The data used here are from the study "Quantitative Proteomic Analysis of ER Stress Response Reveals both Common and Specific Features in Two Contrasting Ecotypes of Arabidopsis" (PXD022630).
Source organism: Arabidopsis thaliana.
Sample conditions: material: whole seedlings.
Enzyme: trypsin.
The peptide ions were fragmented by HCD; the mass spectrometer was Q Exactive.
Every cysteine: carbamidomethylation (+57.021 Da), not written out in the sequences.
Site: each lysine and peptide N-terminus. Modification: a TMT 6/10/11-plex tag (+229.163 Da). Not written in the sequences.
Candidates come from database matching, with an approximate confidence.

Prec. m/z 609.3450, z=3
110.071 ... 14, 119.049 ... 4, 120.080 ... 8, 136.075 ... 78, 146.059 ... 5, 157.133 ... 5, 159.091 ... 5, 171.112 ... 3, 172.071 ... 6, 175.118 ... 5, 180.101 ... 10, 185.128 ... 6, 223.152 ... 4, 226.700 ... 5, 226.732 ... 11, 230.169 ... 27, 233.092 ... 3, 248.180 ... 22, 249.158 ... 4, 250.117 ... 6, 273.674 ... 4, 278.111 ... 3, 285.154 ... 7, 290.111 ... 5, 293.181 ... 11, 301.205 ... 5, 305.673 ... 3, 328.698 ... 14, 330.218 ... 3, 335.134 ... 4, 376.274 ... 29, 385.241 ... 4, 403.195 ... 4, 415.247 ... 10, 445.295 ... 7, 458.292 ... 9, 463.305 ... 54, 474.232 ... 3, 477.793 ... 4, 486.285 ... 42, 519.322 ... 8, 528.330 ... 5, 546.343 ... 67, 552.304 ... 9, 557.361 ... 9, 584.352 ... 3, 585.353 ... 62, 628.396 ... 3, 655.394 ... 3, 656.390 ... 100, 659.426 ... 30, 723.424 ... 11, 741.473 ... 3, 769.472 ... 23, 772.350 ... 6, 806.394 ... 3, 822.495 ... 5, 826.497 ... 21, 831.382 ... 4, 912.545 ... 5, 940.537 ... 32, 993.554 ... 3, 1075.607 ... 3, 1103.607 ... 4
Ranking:
1) ANAVALGNYLM(+15.99)SK (prob. 0.99)
PTMs: oxidation on M11 | Precursor error: -2.3 ppm | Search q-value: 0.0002 | Precursor neutral mass: 1825.013 Da
Explained peaks: 136.075 = immonium Y, 157.133 = internal-AL-28, 171.112 = internal-AV, 172.071 = internal-GN, 185.128 = internal-AL, 223.152 = y2-18^2, 230.169 = cleaved tag, 250.117 = internal-NY-28, 273.674 = y3-64^2, 278.111 = internal-NY, 285.154 = internal-NAV, 301.205 = b1, 305.673 = y3^2, 335.134 = internal-GNY, 376.274 = y1, 415.247 = b2, 445.295 = y2-18, 458.292 = a3, 463.305 = y2, 486.285 = b3, 546.343 = y3-64, 557.361 = a4, 585.353 = b4, 628.396 = a5, 656.390 = b5, 659.426 = y4-64, 723.424 = y4, 741.473 = a6, 769.472 = b6, 822.495 = y5-64, 826.497 = b7, 912.545 = a8, 940.537 = b8, 993.554 = y7-64, 1075.607 = a9, 1103.607 = b9